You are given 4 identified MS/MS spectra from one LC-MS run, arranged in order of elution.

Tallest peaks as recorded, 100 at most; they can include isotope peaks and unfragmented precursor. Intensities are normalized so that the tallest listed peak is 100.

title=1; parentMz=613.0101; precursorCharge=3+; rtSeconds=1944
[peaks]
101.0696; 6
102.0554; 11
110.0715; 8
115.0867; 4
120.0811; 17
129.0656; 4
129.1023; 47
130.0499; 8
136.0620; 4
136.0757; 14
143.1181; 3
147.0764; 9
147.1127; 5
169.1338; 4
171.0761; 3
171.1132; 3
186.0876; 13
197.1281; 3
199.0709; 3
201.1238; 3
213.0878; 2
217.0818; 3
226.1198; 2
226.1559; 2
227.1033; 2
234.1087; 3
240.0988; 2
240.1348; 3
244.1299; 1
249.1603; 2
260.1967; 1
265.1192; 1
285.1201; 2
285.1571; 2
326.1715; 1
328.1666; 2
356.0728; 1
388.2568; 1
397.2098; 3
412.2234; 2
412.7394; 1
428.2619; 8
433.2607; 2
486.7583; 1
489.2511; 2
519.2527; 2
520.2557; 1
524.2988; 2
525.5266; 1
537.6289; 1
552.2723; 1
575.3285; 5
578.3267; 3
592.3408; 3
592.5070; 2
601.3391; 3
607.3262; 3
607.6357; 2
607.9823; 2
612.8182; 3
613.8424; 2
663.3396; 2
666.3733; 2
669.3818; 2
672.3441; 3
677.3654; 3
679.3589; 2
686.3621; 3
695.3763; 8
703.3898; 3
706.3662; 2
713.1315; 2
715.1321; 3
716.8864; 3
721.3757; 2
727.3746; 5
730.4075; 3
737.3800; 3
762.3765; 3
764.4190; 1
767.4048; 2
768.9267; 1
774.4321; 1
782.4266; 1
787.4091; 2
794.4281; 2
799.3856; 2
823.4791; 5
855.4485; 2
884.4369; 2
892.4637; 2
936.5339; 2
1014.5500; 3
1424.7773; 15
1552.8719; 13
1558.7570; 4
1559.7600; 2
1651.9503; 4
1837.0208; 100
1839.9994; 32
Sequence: GQVKSSVSQIKSYGQLK
How sure: 0.99
Fragment matches:
Q immonium	101.07
y1-H2O	129.10
Y immonium	136.08
y1	147.11
b2	186.09
y2	260.20
b3	285.16
y3	388.26
y9-NH3²⁺	524.30
p-NH3³⁺	607.33
y12²⁺	669.38
y6-H2O	677.37
y6	695.38
b14-NH3²⁺	716.89
y7	823.48
b9-NH3	884.44
b10	1014.55
y13	1424.78
y14	1552.87
y15	1651.95
p	1837.02

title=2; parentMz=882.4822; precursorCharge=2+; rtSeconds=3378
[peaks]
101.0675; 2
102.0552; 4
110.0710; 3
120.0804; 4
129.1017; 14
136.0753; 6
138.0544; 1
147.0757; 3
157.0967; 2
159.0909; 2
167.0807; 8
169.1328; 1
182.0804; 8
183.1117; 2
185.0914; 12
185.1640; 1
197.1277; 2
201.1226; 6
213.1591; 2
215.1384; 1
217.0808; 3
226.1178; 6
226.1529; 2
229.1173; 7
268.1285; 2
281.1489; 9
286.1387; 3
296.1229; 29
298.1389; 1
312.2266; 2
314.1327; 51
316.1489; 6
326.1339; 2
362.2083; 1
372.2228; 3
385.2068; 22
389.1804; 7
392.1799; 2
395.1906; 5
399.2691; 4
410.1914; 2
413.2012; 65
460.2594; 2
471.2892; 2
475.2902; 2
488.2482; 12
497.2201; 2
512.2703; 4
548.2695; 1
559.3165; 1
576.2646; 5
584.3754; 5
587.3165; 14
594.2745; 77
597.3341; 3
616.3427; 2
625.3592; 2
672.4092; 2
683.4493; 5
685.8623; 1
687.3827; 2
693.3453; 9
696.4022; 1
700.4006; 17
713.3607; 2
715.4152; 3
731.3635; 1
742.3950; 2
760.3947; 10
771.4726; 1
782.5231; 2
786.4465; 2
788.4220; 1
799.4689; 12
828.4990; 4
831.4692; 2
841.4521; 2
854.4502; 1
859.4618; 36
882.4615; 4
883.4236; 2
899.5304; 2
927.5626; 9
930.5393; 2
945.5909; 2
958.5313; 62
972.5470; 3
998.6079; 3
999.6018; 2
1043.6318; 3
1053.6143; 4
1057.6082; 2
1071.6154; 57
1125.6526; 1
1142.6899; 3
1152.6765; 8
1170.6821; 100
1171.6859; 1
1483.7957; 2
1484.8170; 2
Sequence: ATAKPQYVVLVPSEVY
How sure: 0.99
Fragment matches:
E immonium	102.06
Y immonium	136.08
int. PS-CO	157.10
int. PS-H2O	167.08
int. VP-CO	169.13
y1	182.08
int. PS	185.09
int. VL-CO	185.16
int. VP	197.13
int. EV-CO	201.12
int. VL	213.16
int. SE	217.08
b3-H2O	226.12
int. KP	226.15
int. EV	229.12
y2	281.15
int. PSE-H2O	296.12
int. SEV-H2O	298.14
int. VVL	312.23
int. PSE	314.13
int. SEV	316.15
int. YVV	362.21
b4	372.22
int. PQY	389.18
y3-H2O	392.18
y3	410.19
int. VPSE	413.20
int. YVVL	475.29
int. PQYV	488.25
y4	497.22
y5-H2O	576.26
int. PQYVV	587.32
y5	594.27
b6	597.33
y6	693.35
int. PQYVVL	700.40
b7	760.39
y7-H2O	788.42
a8	831.47
b8-H2O	841.45
b8	859.46
a9	930.54
b9	958.53
b10-H2O	1053.61
b10	1071.62
a11	1142.69
b11-H2O	1152.68
b11	1170.68
b11 isotope	1171.69
b14	1483.80

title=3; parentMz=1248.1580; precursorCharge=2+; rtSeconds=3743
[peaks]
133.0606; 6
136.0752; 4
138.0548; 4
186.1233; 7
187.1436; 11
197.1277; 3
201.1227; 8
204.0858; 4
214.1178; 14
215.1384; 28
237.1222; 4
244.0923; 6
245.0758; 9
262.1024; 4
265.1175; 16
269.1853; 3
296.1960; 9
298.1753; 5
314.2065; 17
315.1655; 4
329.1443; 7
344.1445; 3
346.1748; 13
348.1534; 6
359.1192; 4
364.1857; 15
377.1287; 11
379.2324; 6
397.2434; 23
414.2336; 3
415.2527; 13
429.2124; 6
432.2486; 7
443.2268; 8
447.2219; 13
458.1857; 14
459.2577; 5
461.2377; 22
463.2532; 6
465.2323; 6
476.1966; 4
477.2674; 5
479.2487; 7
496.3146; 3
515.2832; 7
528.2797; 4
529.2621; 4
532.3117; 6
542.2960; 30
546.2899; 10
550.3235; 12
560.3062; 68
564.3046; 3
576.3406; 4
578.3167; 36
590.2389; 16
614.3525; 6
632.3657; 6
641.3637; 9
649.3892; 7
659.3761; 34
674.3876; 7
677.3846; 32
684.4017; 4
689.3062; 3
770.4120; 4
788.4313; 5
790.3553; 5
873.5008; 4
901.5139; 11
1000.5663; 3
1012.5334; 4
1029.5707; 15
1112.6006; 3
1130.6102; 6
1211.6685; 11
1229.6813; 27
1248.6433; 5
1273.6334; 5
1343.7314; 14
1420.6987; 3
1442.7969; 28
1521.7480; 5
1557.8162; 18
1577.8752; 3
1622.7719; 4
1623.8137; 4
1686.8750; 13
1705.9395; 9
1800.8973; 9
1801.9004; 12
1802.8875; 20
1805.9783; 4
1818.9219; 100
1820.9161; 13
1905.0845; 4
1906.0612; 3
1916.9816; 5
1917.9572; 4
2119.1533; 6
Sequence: TLVTYVPVTTFKNLQTVNVDEN
How sure: 0.99
Fragment matches:
y1	133.06
Y immonium	136.08
int. VN-CO	186.12
a2	187.14
b2-H2O	197.13
int. VT	201.12
int. VN	214.12
b2	215.14
int. TY-CO	237.12
y2-H2O	244.09
y2-NH3	245.08
y2	262.10
int. TY	265.12
b3-H2O	296.20
int. PVT	298.18
b3	314.21
int. TVN	315.17
int. NVD	329.14
int. VDE	344.14
int. VTY-H2O	346.17
y3-H2O	359.12
int. VTY	364.19
y3	377.13
b4-H2O	397.24
int. TVNV	414.23
b4	415.25
y4-H2O	458.19
int. YVPV	459.26
int. TYVP	461.24
int. VTYV	463.25
y4	476.20
int. LVTY	477.27
int. PVTTF	546.29
a5	550.32
b5-H2O	560.31
b5	578.32
y5	590.24
a6	649.39
b6-H2O	659.38
int. PVTTFK	674.39
b6	677.38
y6	689.31
y7	790.36
b8	873.50
y11	1273.63
y12	1420.70
y13	1521.75
b14	1577.88
b15	1705.94
y16-H2O	1800.90
y16-NH3	1801.90
y16	1818.92
b17	1906.06
b19	2119.15

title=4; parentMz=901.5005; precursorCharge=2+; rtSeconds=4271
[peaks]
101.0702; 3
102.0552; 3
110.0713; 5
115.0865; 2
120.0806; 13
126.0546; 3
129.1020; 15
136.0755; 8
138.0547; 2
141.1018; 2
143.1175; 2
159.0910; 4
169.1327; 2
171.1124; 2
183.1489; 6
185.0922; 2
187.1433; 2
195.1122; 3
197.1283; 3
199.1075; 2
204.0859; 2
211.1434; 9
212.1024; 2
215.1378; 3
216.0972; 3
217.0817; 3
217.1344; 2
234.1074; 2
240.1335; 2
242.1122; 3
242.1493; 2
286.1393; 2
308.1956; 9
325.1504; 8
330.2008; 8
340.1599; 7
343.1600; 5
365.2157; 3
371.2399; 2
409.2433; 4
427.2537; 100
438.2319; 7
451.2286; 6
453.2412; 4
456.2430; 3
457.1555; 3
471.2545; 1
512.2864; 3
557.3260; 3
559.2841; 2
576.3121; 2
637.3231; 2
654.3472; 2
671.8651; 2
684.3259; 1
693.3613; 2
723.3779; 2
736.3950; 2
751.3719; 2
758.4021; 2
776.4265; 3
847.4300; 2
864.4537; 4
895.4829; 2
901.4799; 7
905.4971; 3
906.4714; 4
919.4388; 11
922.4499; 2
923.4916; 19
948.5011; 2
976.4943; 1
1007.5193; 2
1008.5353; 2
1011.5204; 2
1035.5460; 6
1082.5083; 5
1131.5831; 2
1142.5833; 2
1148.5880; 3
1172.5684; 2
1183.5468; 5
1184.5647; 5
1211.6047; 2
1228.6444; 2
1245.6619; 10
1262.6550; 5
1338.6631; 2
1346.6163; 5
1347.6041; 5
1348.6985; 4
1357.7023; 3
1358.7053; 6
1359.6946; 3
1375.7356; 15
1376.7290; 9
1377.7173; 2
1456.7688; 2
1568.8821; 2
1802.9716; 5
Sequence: FPGPIPNSLPQNIPPLT
How sure: 0.90
Fragment matches:
Q immonium	101.07
y1-H2O	102.06
F immonium	120.08
int. PI-CO	183.15
int. PP	195.11
int. PI	211.14
int. PN	212.10
y2-H2O	215.14
a2	217.13
int. PIP	308.20
y3	330.20
int. PQN	340.16
int. PGPI	365.22
y4-H2O	409.24
y4	427.25
int. LPQN	453.24
b5	512.29
int. PGPIPN	576.31
int. PNSLPQ	637.32
b7	723.38
b9-H2O	905.50
b9-NH3	906.47
b9	923.49
b11-NH3	1131.58
b11	1148.59
b12	1262.66
b13-H2O	1357.70
b13-NH3	1358.71
b13	1375.74
b13 isotope	1376.73

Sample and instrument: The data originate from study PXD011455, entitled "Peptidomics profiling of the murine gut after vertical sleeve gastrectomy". The material is from Mus musculus. Experimental condition: extract: 80% acetonitrile supernatant, HLB solid phase extraction, reduced and alkylated peptides. Proteolytic digestion was not part of the sample preparation. The mass spectrometer used for acquisition was Q Exactive.